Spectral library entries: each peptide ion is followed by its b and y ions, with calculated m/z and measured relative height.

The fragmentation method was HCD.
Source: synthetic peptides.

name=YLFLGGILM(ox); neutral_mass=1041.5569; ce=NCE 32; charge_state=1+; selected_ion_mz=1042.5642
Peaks
166.053/61 "y1"
277.155/88 "b2"
279.137/100 "y2"
424.223/61 "b3"
506.264/15 "y5"
619.348/19 "y6"
651.350/57 "b6"
764.434/20 "b7"
END

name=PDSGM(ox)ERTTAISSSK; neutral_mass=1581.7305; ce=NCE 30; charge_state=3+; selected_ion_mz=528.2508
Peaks
147.113/10 "y1"
213.087/22 "b2"
234.145/9 "y2"
300.119/4 "b3"
321.177/6 "y3"
395.163/1 "b7++"
408.209/11 "y4"
445.687/1 "b8++"
475.767/3 "y9++"
496.211/3 "b9++"
521.293/4 "y5"
531.730/8 "b10++"
540.288/2 "y10++"
588.272/4 "b11++"
592.330/4 "y6"
613.806/2 "y11++"
631.788/3 "b12++"
642.317/10 "y12++"
675.304/2 "b13++"
685.833/81 "y13++"
693.378/2 "y7"
743.346/100 "y14++"
794.425/2 "y8"
1062.452/2 "b10"
END

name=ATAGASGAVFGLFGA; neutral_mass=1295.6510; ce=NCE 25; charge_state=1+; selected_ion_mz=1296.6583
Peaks
587.278/20 "b8"
611.319/29 "y6"
686.347/68 "b9"
710.387/22 "y7"
833.415/47 "b10"
838.446/10 "y9"
890.437/25 "b11"
1003.521/90 "b12"
1053.536/15 "y12"
1150.589/100 "b13"
1207.611/67 "b14"
END

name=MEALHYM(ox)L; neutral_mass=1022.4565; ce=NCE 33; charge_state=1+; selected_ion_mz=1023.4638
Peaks
261.090/13 "b2"
279.137/5 "y2"
332.127/37 "b3"
442.201/10 "y3"
445.212/12 "b4"
579.260/55 "y4"
582.270/100 "b5"
692.344/6 "y5"
745.334/74 "b6"
763.381/8 "y6"
892.369/17 "b7"
END

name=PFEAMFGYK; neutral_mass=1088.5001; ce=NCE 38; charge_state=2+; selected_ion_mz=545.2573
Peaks
147.113/100 "y1"
245.128/61 "b2"
310.176/45 "y2"
367.198/72 "y3"
374.171/18 "b3"
445.208/12 "b4"
514.266/74 "y4"
645.307/38 "y5"
716.344/45 "y6"
845.386/45 "y7"
992.455/64 "y8"
END

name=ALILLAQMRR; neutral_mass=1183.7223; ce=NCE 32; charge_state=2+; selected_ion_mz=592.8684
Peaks
175.119/100 "y1"
185.128/26 "b2"
298.213/43 "b3"
411.297/15 "b4"
500.808/24 "y8++"
661.356/14 "y5"
774.440/19 "y6"
887.524/17 "y7"
END

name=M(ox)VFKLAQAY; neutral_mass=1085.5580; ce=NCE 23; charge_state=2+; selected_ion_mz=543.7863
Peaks
182.081/74 "y1"
247.111/42 "b2"
253.118/77 "y2"
353.701/2 "b6++"
381.177/12 "y3"
394.180/14 "b3"
417.731/47 "b7++"
452.214/5 "y4"
453.249/100 "b8++"
522.274/4 "b4"
565.298/4 "y5"
635.359/9 "b5"
693.393/14 "y6"
706.396/22 "b6"
834.454/65 "b7"
840.461/72 "y7"
905.491/50 "b8"
939.530/5 "y8"
END

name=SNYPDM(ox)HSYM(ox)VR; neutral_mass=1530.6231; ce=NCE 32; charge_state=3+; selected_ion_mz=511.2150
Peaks
175.119/15 "y1"
202.082/77 "b2"
274.187/2 "y2"
365.146/3 "b3"
404.692/17 "y6++"
421.223/3 "y3"
478.210/32 "y7++"
535.723/27 "y8++"
584.250/100 "y9++"
665.781/27 "y10++"
671.318/31 "y5"
808.377/17 "y6"
955.412/2 "y7"
1070.439/5 "y8"
END

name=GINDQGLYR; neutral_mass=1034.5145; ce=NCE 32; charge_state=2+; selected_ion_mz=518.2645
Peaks
171.113/23 "b2"
175.119/15 "y1"
285.156/5 "b3"
318.677/1 "y5++"
338.182/21 "y2"
376.190/1 "y6++"
400.183/5 "b4"
433.212/3 "y7++"
451.266/6 "y3"
489.754/1 "y8++"
508.288/52 "y4"
528.241/2 "b5"
585.263/1 "b6"
636.346/44 "y5"
751.373/35 "y6"
865.416/100 "y7"
END

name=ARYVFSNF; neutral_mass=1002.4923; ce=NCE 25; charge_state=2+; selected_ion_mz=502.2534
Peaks
166.086/63 "y1"
228.146/5 "b2"
245.642/1 "b4++"
280.129/21 "y2"
319.176/5 "b5++"
362.692/9 "b6++"
367.161/8 "y3"
391.209/4 "b3"
419.714/2 "b7++"
490.277/64 "b4"
514.230/6 "y4"
637.346/86 "b5"
724.378/52 "b6"
776.361/1 "y6"
838.421/100 "b7"
END

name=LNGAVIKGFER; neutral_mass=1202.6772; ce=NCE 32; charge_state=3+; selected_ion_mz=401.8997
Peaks
175.119/19 "y1"
226.119/1 "y3++"
228.134/30 "b2"
254.629/1 "y4++"
285.156/2 "b3"
304.162/4 "y2"
318.677/16 "y5++"
356.193/1 "b4"
375.219/12 "y6++"
424.753/10 "y7++"
451.230/7 "y3"
455.261/1 "b5"
460.272/5 "y8++"
488.782/17 "y9++"
508.251/100 "y4"
545.804/12 "y10++"
636.346/88 "y5"
749.430/61 "y6"
848.499/19 "y7"
919.536/3 "y8"
976.557/2 "y9"
END

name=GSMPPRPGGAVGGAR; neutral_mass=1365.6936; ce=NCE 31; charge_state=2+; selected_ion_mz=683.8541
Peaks
175.119/91 "y1"
276.101/7 "b3"
373.154/11 "b4"
546.307/100 "y12++"
611.827/9 "y13++"
626.308/28 "b6"
741.400/78 "y9"
1007.509/12 "b11"
1064.531/9 "b12"
1121.552/8 "b13"
1192.589/38 "b14"
END